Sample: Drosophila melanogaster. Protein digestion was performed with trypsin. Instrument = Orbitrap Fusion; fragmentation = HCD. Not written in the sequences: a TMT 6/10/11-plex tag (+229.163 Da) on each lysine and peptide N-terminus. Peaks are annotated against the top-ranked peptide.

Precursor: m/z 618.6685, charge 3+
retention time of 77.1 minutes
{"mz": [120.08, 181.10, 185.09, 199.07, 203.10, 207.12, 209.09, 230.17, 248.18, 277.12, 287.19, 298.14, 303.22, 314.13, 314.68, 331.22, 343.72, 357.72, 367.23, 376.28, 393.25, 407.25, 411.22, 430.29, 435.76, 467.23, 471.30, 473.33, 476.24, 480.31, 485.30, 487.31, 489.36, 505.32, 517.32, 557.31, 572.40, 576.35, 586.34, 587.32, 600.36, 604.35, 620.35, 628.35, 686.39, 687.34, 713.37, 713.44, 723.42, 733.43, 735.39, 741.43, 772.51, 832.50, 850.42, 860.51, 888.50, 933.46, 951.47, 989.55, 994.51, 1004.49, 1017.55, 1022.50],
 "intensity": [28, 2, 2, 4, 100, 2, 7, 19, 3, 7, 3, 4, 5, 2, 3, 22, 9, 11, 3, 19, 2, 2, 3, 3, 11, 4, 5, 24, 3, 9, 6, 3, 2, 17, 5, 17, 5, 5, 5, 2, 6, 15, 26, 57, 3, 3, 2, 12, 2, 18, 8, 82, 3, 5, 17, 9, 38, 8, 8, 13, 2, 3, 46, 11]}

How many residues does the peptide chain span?
Number of residues: 13.

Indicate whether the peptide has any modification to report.
Nope.

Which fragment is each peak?
376.28: y1+
505.32: y2+
620.35: y3+
733.43: y4+
832.50: y5+
430.29: b2+
517.32: b3+
604.35: b4+
735.39: b5+
850.42: b6+
951.47: b7+
1022.50: b8+
487.31: y2-H2O+
586.34: b4-H2O+
933.46: b7-H2O+
1004.49: b8-H2O+
994.51: a8+
230.17: tag ion

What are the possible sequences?
SLSSMDTAVLDEK [secure]

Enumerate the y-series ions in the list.
y1, y2, y3, y4 and y5.

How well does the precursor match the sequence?
Against the calculated m/z of 618.6692, the error is -1.1 ppm.